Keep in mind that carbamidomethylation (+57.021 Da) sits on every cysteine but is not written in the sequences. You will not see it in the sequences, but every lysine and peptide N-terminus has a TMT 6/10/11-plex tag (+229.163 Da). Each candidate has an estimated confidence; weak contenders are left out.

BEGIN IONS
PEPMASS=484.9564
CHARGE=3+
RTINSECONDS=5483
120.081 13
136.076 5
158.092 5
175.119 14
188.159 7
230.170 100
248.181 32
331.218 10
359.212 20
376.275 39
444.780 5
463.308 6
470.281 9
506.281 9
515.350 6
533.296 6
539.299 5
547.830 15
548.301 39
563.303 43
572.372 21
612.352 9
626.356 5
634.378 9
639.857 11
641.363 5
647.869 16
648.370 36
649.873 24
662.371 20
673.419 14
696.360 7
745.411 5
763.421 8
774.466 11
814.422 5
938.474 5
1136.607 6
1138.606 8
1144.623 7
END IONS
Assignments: y(1) (376.275); y(8)(2+) (547.830); b(1) (359.212); b(2) (506.281); b(3) (563.303); b(4) (662.371); b(5) (763.421); b(8)(2+) (539.299); y(2)-17 (515.350); y(3)-17 (572.372); y(4)-17 (673.419); y(5)-17 (774.466); b(5)-18 (745.411); a(1) (331.218); a(4) (634.378); F immonium (120.081); intact tag (230.170)
Best hit: EFGVTTGRK
Confidence: near certain, 99%
Modified residues: only the fixed ones | Calculated mass: 1451.8502 Da | Share of listed intensity explained: 56% | Protein match: Adenylosuccinate synthetase isozyme 2 (ADSS2, P30520) | Location: 327-335 | Taxon: Homo sapiens | Order not shown by the fragments: T6-R8

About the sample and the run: This sample is of Homo sapiens origin. The digestion used trypsin. MS instrument: Q Exactive | fragmentation: HCD.